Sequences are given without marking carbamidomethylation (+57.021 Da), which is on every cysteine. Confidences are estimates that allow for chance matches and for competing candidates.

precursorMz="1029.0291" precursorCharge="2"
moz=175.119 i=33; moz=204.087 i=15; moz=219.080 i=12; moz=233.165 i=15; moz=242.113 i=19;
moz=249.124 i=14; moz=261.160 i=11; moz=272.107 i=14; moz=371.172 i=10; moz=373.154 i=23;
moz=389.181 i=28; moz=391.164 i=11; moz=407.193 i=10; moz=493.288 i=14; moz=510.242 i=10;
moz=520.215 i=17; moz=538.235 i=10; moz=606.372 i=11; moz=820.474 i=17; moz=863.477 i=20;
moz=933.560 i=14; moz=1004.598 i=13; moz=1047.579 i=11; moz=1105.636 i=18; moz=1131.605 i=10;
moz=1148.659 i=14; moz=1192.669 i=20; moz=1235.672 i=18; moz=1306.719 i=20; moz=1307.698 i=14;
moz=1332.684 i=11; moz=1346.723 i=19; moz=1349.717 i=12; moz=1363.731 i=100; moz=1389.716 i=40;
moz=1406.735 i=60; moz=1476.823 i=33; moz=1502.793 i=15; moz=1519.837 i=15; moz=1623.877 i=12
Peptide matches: {"MSATFIGNSTAIQELFK(carb)R": "fairly high, 90%"}
Elemental formula: C90H145N25O28S | Calculated monoisotopic mass: 2056.0412 Da | Precursor mass error: +1.2 ppm | Share of listed intensity explained: 55% | Bond coverage: 12 of 17 | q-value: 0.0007 | Residues whose order the peaks leave open: M1-S2, A3-T4, A11-I12, Q13-E14, F16-K17
Marked peaks:
y1	175.119
b2	219.080
internal FI-CO	233.165
internal TF	249.124
internal FI	261.160
b3-H2O	272.107
b4-H2O	373.154
b4	391.164
internal SATF	407.193
y3	493.288
a5	510.242
b5-H2O	520.215
b5	538.235
y4	606.372
y6	863.477
y8	1047.579
y9-NH3	1131.605
y9	1148.659
y10	1235.672
y11-NH3	1332.684
y11	1349.717
y12-NH3	1389.716
y12	1406.735
y13-NH3	1502.793
y13	1519.837

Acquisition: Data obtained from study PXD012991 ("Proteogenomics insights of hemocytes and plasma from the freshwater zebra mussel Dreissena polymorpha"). This sample is of Dreissena polymorpha origin. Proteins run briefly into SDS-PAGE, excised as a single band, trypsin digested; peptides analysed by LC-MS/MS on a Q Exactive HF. Proteolytic enzyme: trypsin.